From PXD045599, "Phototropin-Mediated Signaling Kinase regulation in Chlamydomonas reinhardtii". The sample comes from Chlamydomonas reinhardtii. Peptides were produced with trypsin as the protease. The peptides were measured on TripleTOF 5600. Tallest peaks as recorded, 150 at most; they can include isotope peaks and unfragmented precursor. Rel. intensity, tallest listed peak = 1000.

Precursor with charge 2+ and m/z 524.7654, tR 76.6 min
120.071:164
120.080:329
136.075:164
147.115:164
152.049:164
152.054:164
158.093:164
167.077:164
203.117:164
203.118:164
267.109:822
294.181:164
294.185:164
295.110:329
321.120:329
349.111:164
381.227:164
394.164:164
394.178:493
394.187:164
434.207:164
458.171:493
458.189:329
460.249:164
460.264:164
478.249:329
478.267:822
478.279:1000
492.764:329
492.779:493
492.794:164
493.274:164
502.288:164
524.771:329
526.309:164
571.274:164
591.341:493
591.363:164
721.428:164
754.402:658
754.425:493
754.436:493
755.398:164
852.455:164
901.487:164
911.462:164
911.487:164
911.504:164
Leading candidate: M(+15.99)FYIPSFK
Match confidence: 0.99
Mods: oxidation on M1; Molecular formula: C52H73N9O12S; Monoisotopic mass: 1047.5099 Da; Explained intensity: 35%; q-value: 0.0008; From protein: Glycine--tRNA ligase (CHLRE_05g233800v5, A0A2K3DRT1); Protein positions: 88-95; Organism: Chlamydomonas reinhardtii
Identified fragments:
- 478.27: y(4)
- 754.40: y(6)
- 394.18: b(3)-CH4SO
- 458.17: b(3)
- 591.34: y(5)
- 120.08: immonium F
- 295.11: b(2)
- 492.76: precursor-CH4SO²⁺
- 136.08: immonium Y
- 147.12: y(1)
- 294.18: y(2)
- 460.25: y(4)-H2O
- 901.49: y(7)